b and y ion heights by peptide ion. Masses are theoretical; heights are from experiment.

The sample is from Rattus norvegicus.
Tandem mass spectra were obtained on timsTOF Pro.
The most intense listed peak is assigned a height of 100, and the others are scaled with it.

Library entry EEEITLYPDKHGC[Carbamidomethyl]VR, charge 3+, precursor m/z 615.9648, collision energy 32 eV
259.09 = 25 [b2]
378.70 = 12 [y6 2+]
388.14 = 38 [b3]
434.22 = 15 [y3]
436.21 = 6 [y7 2+]
484.74 = 53 [y8 2+]
491.24 = 24 [y4]
501.22 = 18 [b4]
566.27 = 59 [y9 2+]
602.27 = 19 [b5]
622.81 = 41 [y10 2+]
628.30 = 20 [y5]
673.34 = 100 [y11 2+]
729.88 = 51 [y12 2+]
756.39 = 21 [y6]
794.40 = 39 [y13 2+]
858.92 = 17 [y14 2+]
871.42 = 11 [y7]
878.41 = 15 [b7]
968.47 = 18 [y8]
1131.54 = 15 [y9]
1345.67 = 12 [y11]

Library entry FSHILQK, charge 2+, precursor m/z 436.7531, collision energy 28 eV
275.17 = 62 [y2]
372.17 = 69 [b3]
388.26 = 100 [y3]
485.25 = 50 [b4]
501.34 = 70 [y4]
598.33 = 72 [b5]
638.40 = 55 [y5]
725.43 = 56 [y6]
726.39 = 26 [b6]

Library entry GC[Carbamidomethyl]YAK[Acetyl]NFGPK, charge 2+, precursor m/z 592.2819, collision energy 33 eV
218.06 = 31 [b2]
244.17 = 27 [y2]
301.19 = 33 [y3]
381.12 = 16 [b3]
448.26 = 27 [y4]
452.16 = 48 [b4]
562.30 = 35 [y5]
622.27 = 10 [b5]
732.40 = 69 [y6]
736.31 = 10 [b6]
803.44 = 100 [y7]
883.38 = 16 [b7]
966.50 = 73 [y8]

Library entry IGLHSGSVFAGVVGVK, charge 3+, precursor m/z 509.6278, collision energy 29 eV
326.67 = 44 [b7 2+]
402.27 = 73 [y4]
501.34 = 77 [y5]
558.36 = 26 [y6]
563.31 = 85 [b12 2+]
629.40 = 77 [y7]
652.34 = 62 [b7]
707.40 = 100 [y15 2+]
751.41 = 81 [b8]
776.47 = 65 [y8]
898.48 = 54 [b9]

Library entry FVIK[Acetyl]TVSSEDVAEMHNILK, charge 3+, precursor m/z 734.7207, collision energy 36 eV
247.14 = 97 [b2]
373.28 = 88 [y3]
478.26 = 88 [y8 2+]
585.30 = 95 [y10 2+]
624.38 = 23 [y5]
631.38 = 84 [b5]
649.82 = 87 [y11 2+]
693.34 = 81 [y12 2+]
730.45 = 41 [b6]
736.86 = 81 [y13 2+]
755.42 = 26 [y6]
786.39 = 100 [y14 2+]
836.91 = 52 [y15 2+]
884.47 = 59 [y7]
921.97 = 54 [y16 2+]
955.50 = 91 [y8]
978.51 = 60 [y17 2+]
1033.56 = 48 [b9]
1054.57 = 37 [y9]

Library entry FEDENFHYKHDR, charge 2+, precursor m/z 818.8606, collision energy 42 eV
521.19 = 91 [b4]
718.36 = 100 [y5]
855.42 = 87 [y6]
919.36 = 87 [b7]
1082.42 = 29 [b8]
1210.52 = 59 [b9]

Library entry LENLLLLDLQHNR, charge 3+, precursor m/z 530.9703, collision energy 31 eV
243.13 = 45 [b2]
391.70 = 48 [y6 2+]
426.22 = 56 [y3]
448.24 = 48 [y7 2+]
504.78 = 59 [y8 2+]
554.28 = 28 [y4]
583.34 = 52 [b5]
667.36 = 13 [y5]
782.39 = 9 [y6]
895.47 = 100 [y7]
1008.56 = 26 [y8]
1121.64 = 26 [y9]

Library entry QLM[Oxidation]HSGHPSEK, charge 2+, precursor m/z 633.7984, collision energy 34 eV
363.19 = 80 [y3]
460.24 = 59 [y4]
526.24 = 65 [b4]
741.35 = 42 [y7]
807.36 = 100 [b7]
878.41 = 28 [y8]
1025.45 = 59 [y9]
1138.53 = 49 [y10]

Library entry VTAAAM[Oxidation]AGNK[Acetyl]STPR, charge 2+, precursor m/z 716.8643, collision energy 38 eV
272.17 = 100 [y2]
343.20 = 92 [b4]
373.22 = 91 [y3]
630.36 = 43 [y5]
632.31 = 42 [b7]
689.33 = 10 [b8]
744.40 = 65 [y6]
801.42 = 70 [y7]
872.46 = 16 [y8]
973.48 = 48 [b10]
1019.49 = 43 [y9]
1090.53 = 23 [y10]
1161.56 = 77 [b12]
1161.57 = 30 [y11]

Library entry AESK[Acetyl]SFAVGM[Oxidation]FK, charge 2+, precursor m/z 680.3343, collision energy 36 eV
201.09 = 57 [b2]
294.18 = 85 [y2]
441.22 = 51 [y3]
458.22 = 44 [b4]
498.24 = 89 [y4]
545.26 = 32 [b5]
597.31 = 72 [y5]
668.34 = 63 [y6]
692.32 = 42 [b6]
763.36 = 68 [b7]
815.41 = 61 [y7]
862.43 = 66 [b8]
902.44 = 86 [y8]
919.45 = 100 [b9]
1072.55 = 50 [y9]
1159.58 = 45 [y10]

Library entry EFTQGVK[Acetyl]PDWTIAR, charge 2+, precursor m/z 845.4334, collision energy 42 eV
359.24 = 19 [y3]
378.17 = 20 [b3]
460.29 = 28 [y4]
563.25 = 7 [b5]
646.37 = 18 [y5]
662.31 = 10 [b6]
761.39 = 14 [y6]
832.42 = 8 [b7]
858.45 = 100 [y7]
1028.55 = 27 [y8]
1044.50 = 19 [b9]
1127.62 = 15 [y9]
1184.64 = 27 [y10]
1230.58 = 7 [b10]
1312.70 = 21 [y11]

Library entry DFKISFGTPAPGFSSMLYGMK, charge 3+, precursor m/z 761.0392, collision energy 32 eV
391.20 = 37 [b3]
498.24 = 27 [y4]
532.25 = 35 [y9 2+]
609.29 = 95 [y11 2+]
609.81 = 100 [b12 2+]
611.32 = 42 [y5]
644.81 = 36 [y12 2+]
693.33 = 69 [y13 2+]
742.36 = 39 [y6]
829.39 = 30 [y7]
892.44 = 37 [b17 2+]
916.43 = 13 [y8]
1002.48 = 29 [b19 2+]
1063.50 = 26 [y9]
1064.54 = 48 [b10]
1120.52 = 35 [y10]
1217.57 = 52 [y11]
1218.62 = 25 [b12]

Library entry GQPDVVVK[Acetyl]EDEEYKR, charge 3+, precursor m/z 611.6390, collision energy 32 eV
303.21 = 7 [y2]
420.20 = 7 [y6 2+]
466.28 = 10 [y3]
484.72 = 6 [y7 2+]
569.77 = 9 [y8 2+]
595.32 = 23 [y4]
596.30 = 2 [b6]
619.31 = 11 [y9 2+]
619.80 = 6 [b11 2+]
668.84 = 11 [y10 2+]
718.38 = 24 [y11 2+]
724.36 = 12 [y5]
775.89 = 20 [y12 2+]
824.41 = 100 [y13 2+]
839.39 = 14 [y6]
968.43 = 12 [y7]
1138.54 = 10 [y8]
1237.61 = 5 [y9]
1238.59 = 4 [b11]
1336.67 = 7 [y10]

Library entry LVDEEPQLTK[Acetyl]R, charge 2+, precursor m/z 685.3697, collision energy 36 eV
328.19 = 48 [b3]
345.22 = 56 [y2]
446.27 = 60 [y3]
457.23 = 59 [b4]
559.36 = 74 [y4]
586.27 = 49 [b5]
683.32 = 86 [b6]
687.41 = 20 [y5]
784.47 = 100 [y6]
811.38 = 17 [b7]
913.51 = 39 [y7]
924.47 = 51 [b8]
1042.55 = 18 [y8]
1157.58 = 31 [y9]
1256.65 = 9 [y10]